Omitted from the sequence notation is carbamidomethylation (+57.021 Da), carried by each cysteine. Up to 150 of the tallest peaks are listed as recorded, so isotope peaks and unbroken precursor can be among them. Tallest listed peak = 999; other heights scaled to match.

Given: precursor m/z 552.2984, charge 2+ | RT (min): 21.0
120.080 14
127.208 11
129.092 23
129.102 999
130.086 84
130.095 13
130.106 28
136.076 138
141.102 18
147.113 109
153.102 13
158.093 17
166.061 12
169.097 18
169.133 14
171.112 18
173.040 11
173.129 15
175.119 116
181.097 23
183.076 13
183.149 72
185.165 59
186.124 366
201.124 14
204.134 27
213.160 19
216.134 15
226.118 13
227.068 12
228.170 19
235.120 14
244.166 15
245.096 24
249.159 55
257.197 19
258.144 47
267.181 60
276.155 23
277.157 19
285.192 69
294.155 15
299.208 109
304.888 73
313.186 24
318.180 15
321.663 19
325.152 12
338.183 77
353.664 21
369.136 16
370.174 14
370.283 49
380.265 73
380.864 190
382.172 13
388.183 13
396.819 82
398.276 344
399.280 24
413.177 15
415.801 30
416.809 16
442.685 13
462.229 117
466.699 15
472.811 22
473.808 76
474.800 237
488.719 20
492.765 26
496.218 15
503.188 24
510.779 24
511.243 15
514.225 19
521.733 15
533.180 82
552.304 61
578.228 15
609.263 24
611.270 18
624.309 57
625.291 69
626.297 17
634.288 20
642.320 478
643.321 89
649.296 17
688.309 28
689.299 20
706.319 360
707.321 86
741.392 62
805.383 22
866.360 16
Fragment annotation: 147.113: y1, 204.134: y2, 318.180: y3, 462.229: y5, 609.263: y6, 706.319: y7, 353.664: y7(2+), 805.383: y8, 171.112: b2, 299.208: b3, 398.276: b4, 129.102: y1-18, 130.086: y1-17, 186.124: y2-18, 388.183: y4-17, 642.320: y7-64, 688.309: y7-18, 689.299: y7-17, 321.663: y7-64(2+), 741.392: y8-64, 153.102: b2-18, 380.265: b4-18, 370.283: a4, 285.192: internal GKV, 503.188: internal PM(+15.99)GSN, 130.106: y1-18 13C, 399.280: b4 13C, 643.321: y7-64 13C, 707.321: y7 13C
Hits:
1) IGKVPM(+15.99)GSNGK [very high]
PTMs: oxidation on M6
Elemental formula: C46H82N14O15S
Monoisotopic mass: 1102.5805 Da
Error: +1.6 ppm
Explained intensity: 61%
From protein: Dihydrolipoyl dehydrogenase (lpdA, Q73M80)
Location: 360-370
Protein's organism: Treponema denticola
Observed mass: 1102.582 Da

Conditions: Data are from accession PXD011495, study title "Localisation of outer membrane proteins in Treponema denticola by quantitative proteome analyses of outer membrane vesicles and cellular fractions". In terms of species, the sample is from Treponema denticola ATCC 35405. Sample details: strain: ATCC 35405. enzyme=trypsin. Precursors were fragmented using HCD; instrument: Q Exactive.